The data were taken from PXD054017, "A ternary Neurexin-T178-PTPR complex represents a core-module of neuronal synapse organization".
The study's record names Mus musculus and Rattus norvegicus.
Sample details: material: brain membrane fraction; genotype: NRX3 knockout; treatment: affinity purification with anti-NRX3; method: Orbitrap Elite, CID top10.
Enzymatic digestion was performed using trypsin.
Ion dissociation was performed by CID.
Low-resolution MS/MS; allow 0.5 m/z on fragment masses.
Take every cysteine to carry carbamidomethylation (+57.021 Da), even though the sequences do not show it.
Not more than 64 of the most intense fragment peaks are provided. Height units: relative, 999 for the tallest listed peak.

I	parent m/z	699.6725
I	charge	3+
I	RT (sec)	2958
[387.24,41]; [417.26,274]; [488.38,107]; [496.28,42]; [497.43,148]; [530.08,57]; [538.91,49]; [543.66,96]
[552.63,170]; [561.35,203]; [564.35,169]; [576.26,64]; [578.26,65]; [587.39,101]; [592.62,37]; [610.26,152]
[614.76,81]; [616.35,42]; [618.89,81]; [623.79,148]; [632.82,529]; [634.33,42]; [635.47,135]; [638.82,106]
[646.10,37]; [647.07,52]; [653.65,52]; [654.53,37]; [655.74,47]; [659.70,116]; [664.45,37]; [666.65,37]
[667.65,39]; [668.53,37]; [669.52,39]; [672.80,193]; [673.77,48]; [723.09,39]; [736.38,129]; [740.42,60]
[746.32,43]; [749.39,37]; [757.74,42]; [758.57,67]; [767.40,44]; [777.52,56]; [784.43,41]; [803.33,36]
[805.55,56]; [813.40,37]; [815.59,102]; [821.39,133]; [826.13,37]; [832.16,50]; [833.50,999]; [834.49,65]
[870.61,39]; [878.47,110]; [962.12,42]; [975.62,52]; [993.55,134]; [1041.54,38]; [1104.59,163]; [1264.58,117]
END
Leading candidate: LPVHGTTDGPECPTAFLER [firm]
PTMs: only the fixed ones; Chemical formula: C91H141N25O30S; Monoisotopic mass: 2095.9997 Da; Cleavages seen: 11 of 18; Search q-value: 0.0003; Neutral mass: 2095.996 Da; Order not fixed by the main ion series: L1-H4, G5-D8, L17-E18
Explained peaks:
417.26  y3+
488.38  b10++
497.43  y8++
552.63  b11++ or y9-H2O++
564.35  y4+
587.39  b6-H2O+
610.26  y10++
623.79  b12-H2O++ or y17-H2O+++
632.82  b12++
635.47  y5+
638.82  y11++
672.80  b13-H2O++ or b13-NH3++
736.38  y6+
767.40  b15++
821.39  b8+
826.13  y15++
833.50  y7+
834.49  y7+ isotope
878.47  b9+
962.12  b18++
993.55  y8+
1104.59  b11+
1264.58  b12+